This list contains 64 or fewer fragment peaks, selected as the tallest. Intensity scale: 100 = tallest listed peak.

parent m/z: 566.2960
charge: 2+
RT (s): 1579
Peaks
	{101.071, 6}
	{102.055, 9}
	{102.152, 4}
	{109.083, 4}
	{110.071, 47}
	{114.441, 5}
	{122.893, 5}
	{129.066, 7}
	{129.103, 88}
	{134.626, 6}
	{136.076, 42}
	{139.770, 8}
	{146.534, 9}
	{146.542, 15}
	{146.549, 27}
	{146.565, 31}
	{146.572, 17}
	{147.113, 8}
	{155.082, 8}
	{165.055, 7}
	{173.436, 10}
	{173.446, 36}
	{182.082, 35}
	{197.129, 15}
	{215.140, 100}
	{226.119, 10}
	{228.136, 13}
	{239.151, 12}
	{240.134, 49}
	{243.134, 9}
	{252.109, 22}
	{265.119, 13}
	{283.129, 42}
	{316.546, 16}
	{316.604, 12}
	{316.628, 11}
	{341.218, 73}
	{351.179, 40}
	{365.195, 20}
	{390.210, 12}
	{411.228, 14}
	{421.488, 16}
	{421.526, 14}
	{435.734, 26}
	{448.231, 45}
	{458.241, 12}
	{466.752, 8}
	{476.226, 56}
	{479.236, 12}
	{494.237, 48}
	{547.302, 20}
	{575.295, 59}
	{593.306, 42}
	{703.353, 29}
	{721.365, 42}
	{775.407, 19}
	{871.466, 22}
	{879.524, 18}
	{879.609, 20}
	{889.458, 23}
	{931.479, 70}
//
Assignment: EINHVQKTY (confidence 99%)
Formula: C50H78N14O16
Theoretical neutral mass: 1130.5720 Da
Mass error: +4.8 ppm
Matched intensity: 49%
Bond coverage: 7 of 8
Identified fragments: y_1 182.082; y_2 283.129; y_3 411.228; y_6 775.407; y_7 889.458; b_2 243.134; b_4 494.237; b_5 593.306; b_6 721.365; y_2-H2O 265.119; b_4-H2O 476.226; b_5-H2O 575.295; b_6-H2O 703.353; b_8-H2O 2+ 466.752; a_1 102.055; a_2 215.140; int. IN 228.136; int. NH 252.109; int. NHV 351.179; int. INH 365.195; int. NHVQ 479.236; Q immonium 101.071; H immonium 110.071; Y immonium 136.076

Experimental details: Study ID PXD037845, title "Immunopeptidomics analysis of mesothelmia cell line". The sample comes from Homo sapiens. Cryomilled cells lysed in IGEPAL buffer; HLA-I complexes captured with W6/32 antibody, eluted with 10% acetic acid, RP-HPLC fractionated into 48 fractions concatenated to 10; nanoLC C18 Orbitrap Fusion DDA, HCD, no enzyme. The peptides were not produced by a protease digestion step. Measured on Orbitrap Fusion.